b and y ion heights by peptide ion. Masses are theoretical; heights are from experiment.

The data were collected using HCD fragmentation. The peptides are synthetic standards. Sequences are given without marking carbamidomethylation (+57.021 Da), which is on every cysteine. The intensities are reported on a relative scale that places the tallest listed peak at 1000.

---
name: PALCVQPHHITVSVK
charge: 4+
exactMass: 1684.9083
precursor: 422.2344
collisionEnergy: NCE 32
peaks:
  147.1128: 635  # y1
  169.0972: 704  # b2
  246.1812: 230  # y2
  282.1812: 534  # b3
  333.2133: 344  # y3
  339.8662: 36  # y9^3
  392.2398: 237  # y7^2
  432.2816: 355  # y4
  442.2119: 1000  # b4
  460.7693: 527  # y8^2
  509.2956: 470  # y9^2
  520.7584: 156  # b9^2
  533.3293: 353  # y5
  541.2803: 262  # b5
  577.3004: 54  # b10^2
  646.4134: 239  # y6
  669.3389: 62  # b6
  702.8745: 62  # y12^2
  783.4723: 523  # y7
  903.4506: 95  # b8
  920.5312: 56  # y8

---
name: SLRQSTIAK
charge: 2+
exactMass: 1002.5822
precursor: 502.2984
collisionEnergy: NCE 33
peaks:
  147.1128: 687  # y1
  201.1234: 102  # b2
  218.1499: 714  # y2
  243.1452: 8  # b4^2
  286.6612: 9  # b5^2
  331.2340: 70  # y3
  337.1850: 60  # b6^2
  357.2245: 105  # b3
  393.7271: 21  # b7^2
  402.2403: 13  # y7^2
  429.2456: 9  # b8^2
  432.2816: 24  # y4
  458.7823: 15  # y8^2
  485.2831: 75  # b4
  519.3137: 26  # y5
  572.3151: 93  # b5
  647.3723: 37  # y6
  673.3628: 1000  # b6
  786.4468: 812  # b7
  803.4734: 36  # y7
  857.4839: 558  # b8

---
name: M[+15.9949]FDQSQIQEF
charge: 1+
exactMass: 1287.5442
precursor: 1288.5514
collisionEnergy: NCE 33
peaks:
  166.0863: 178  # y1
  295.1111: 656  # b2
  410.1380: 881  # b3
  423.1874: 168  # y3
  538.1966: 1000  # b4
  625.2286: 594  # b5
  753.2872: 479  # b6
  866.3713: 328  # b7
  994.4299: 61  # b8
  994.4476: 61  # y8

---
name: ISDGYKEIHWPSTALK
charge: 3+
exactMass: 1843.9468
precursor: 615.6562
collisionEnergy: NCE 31
peaks:
  147.1128: 358  # y1
  201.1234: 197  # b2
  260.1969: 136  # y2
  308.6869: 39  # y6^2
  331.2340: 64  # y3
  373.1718: 17  # b4
  401.7265: 42  # y7^2
  432.2816: 45  # y4
  470.2560: 146  # y8^2
  519.3137: 50  # y5
  522.2615: 192  # b9^2
  526.7980: 30  # y9^2
  536.2351: 26  # b5
  591.3193: 57  # y10^2
  616.3665: 1000  # y6
  655.3668: 127  # y11^2
  663.8275: 30  # b11^2
  664.3301: 50  # b6
  707.3435: 26  # b12^2
  765.4092: 240  # y13^2
  793.3727: 234  # b7
  793.3859: 234  # b14^2
  802.4457: 330  # y7
  822.9227: 288  # y14^2
  849.9279: 32  # b15^2
  866.4387: 737  # y15^2
  906.4567: 110  # b8
  939.5047: 140  # y8
  1043.5156: 212  # b9
  1052.5887: 77  # y9
  1181.6313: 79  # y10
  1229.5950: 44  # b10
  1309.7263: 21  # y11

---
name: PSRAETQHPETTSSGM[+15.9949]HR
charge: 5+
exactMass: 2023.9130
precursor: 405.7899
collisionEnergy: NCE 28
peaks:
  156.5926: 81  # y2^2
  175.1190: 164  # y1
  185.0921: 40  # b2
  230.1103: 61  # y3^2
  258.6210: 93  # y4^2
  302.1370: 135  # y5^2
  303.1509: 44  # b8^3
  312.1779: 315  # y2
  345.6530: 121  # y6^2
  373.5013: 1000  # y10^3
  378.5160: 145  # b10^3
  385.6932: 130  # b7^2
  396.1769: 110  # y7^2
  412.1985: 147  # b11^3
  446.7007: 209  # y8^2
  454.2227: 404  # b8^2
  459.2133: 81  # y3
  511.2220: 149  # y9^2
  516.2347: 248  # y4
  559.7484: 226  # y10^2
  567.2703: 83  # b10^2
  603.2668: 172  # y5
  617.7942: 127  # b11^2
  642.3206: 97  # b6
  690.2988: 178  # y6
  711.8340: 45  # b13^2
  770.3792: 763  # b7
  791.3464: 52  # y7
  907.4380: 56  # b8